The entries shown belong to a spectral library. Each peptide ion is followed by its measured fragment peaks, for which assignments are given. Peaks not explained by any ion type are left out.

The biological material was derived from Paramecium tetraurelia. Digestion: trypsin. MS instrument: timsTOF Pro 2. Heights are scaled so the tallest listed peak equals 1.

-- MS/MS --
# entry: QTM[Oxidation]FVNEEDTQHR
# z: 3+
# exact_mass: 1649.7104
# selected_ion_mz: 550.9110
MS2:
120.081		0.202 immonium F
175.119		0.268 y1
212.102		0.064 b2-H2O
214.117		0.030 internal VN
216.096		0.068 internal NE-CO
230.114		0.077 b2
244.092		0.107 internal NE
249.090		0.029 internal TM[Oxidation]
267.115		0.094 internal M[Oxidation]F-CO
271.145		0.081 y4^2
295.110		0.061 internal M[Oxidation]F
312.177		0.310 y2
328.658		0.031 y5^2
359.137		0.032 b3-H2O
360.122		0.326 b3-NH3
377.146		0.027 b3
440.236		0.269 y3
448.692		0.099 y7-H2O^2
506.207		0.271 b4-H2O
514.723		0.190 y8^2
541.284		0.635 y4
564.255		0.078 y9^2
605.271		0.184 b5-H2O
637.789		0.037 y10^2
638.295		0.098 y5-H2O
639.284		0.051 y5-NH3
656.310		1.000 y5
719.321		0.165 b6-H2O
737.320		0.036 b6
767.341		0.196 y6-H2O
768.334		0.040 y6-NH3
785.351		0.677 y6
848.360		0.094 b7-H2O
897.371		0.037 y7-NH3
914.395		0.397 y7
1010.431		0.044 y8-H2O
1011.408		0.062 y8-NH3
1028.437		0.654 y8
1092.433		0.032 b9-H2O
Chance of being right: 99%

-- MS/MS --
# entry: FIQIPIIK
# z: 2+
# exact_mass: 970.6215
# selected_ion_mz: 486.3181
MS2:
70.066		0.110 immonium P
84.044		0.082 immonium Q-NH3
86.097		0.973 immonium L/I
101.071		0.083 immonium Q
120.081		1.000 immonium F
233.164		0.844 a2
260.195		0.124 y2
470.332		0.801 y4
583.419		0.123 y5
711.472		0.155 y6
Chance of being right: 98%

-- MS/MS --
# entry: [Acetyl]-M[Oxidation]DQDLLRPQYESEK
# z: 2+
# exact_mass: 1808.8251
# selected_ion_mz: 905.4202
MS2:
129.102		0.374 y1-H2O
130.086		0.262 y1-NH3
147.112		0.762 y1
190.053		0.634 b1
276.156		0.337 y2
359.116		0.259 internal DQD
363.187		0.726 y3
484.167		0.279 b4-CH4SO
518.225		0.198 internal PQYE
548.165		0.971 b4
866.431		0.933 b7-CH4SO
880.404		0.853 y7
930.434		0.913 b7
1036.503		0.388 y8
1383.644		0.317 b11-CH4SO
1505.755		1.000 y12
1663.716		0.417 b13
Chance of being right: 99%

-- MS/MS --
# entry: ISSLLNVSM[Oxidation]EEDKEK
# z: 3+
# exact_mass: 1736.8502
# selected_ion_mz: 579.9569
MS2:
129.102		0.337 y1-H2O
147.112		0.086 y1
173.128		0.659 a2
183.112		0.184 b2-H2O
201.123		0.729 b2
258.143		0.091 y2-H2O
270.144		0.612 b3-H2O
288.155		0.340 b3
341.217		0.134 internal LLN
401.237		0.102 b4
404.246		0.148 y3
519.273		0.148 y4
637.319		0.142 y11-CH4SO^2
669.315		0.401 y11^2
769.372		0.123 y13^2
924.394		0.211 y7
947.428		0.550 y8-CH4SO
1011.434		1.000 y8
1046.491		0.210 y9-CH4SO
1110.493		0.518 y9
1160.545		0.210 y10-CH4SO
1224.543		0.611 y10
Chance of being right: 99%

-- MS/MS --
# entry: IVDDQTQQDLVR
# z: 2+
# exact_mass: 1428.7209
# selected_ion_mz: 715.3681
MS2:
185.164		0.398 a2
213.158		0.054 b2
387.270		0.111 y3
630.349		0.105 y5
758.420		0.100 y6
859.455		0.302 y7
1102.545		0.141 y9
1217.564		1.000 y10
Chance of being right: 99%